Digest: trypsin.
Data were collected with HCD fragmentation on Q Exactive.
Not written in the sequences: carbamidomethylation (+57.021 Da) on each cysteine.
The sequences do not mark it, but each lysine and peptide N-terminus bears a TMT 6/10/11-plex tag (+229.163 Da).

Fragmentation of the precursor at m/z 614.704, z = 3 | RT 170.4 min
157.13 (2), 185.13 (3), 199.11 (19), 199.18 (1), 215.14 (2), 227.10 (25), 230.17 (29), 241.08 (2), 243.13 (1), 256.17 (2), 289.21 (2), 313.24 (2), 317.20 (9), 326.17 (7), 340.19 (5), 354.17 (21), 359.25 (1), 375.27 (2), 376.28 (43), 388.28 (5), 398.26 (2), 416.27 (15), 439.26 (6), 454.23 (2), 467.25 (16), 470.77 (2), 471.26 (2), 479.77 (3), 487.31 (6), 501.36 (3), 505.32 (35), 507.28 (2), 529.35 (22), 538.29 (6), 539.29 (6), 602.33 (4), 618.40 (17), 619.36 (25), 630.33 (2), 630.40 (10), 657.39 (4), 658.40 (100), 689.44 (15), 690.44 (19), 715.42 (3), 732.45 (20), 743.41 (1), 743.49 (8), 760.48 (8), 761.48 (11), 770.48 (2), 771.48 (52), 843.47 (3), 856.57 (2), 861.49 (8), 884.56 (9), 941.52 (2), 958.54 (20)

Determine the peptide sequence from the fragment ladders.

The precursor is at m/z 614.704, its charge is 3+, and its neutral mass is 1841.090 Da.

Start at 19.018 (water plus a proton) and follow the y series from the C-terminus:
y1 376.28: +357.26 = K(+229.16)
y2 505.32: +129.04 = E
y3 619.36: +114.04 = N
y4 732.45: +113.09 = L/I
y5 861.49: +129.04 = E
y6 958.54: +97.05 = P
Spacing between the final y ion and MH+: 883.56 = residues left unassigned

b ladder (N-terminus first), start = proton (1.007):
b1 317.20: +316.19 = S with the terminal +229.16
b2 416.27: +99.07 = V
b3 529.35: +113.08 = L/I
b4 658.40: +129.05 = E
b5 771.48: +113.08 = L/I
b6 884.56: +113.08 = L/I

The spectrum is assigned to SVLELIPELNEK, calculated mass 1841.092 Da. The steps do not tell L from I, so the letters chosen there are not shown by the ladders.

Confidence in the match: confident
What each peak is: 658.40: b4, 771.48: b5, 376.28: y1, 505.32: y2, 230.17: cleaved tag, 227.10: internal PE, 619.36: y3, 529.35: b3, 958.54: y6, 732.45: y4, 199.11: internal PE-CO, 416.27: b2, 630.40: a4, 884.56: b6, 317.20: b1, 861.49: y5, 743.49: a5, 487.31: y2-H2O, 388.28: a2, 340.19: internal IPE, 602.33: y3-NH3, 843.47: y5-H2O, 501.36: a3, 715.42: y4-NH3, 479.77: y6^2, 856.57: a6, 398.26: b2-H2O, 215.14: internal LE-CO, 471.26: y6-NH3^2, 470.77: y6-H2O^2, 941.52: y6-NH3, 454.23: internal PELN, 289.21: a1, 243.13: internal LE, 359.25: y1-NH3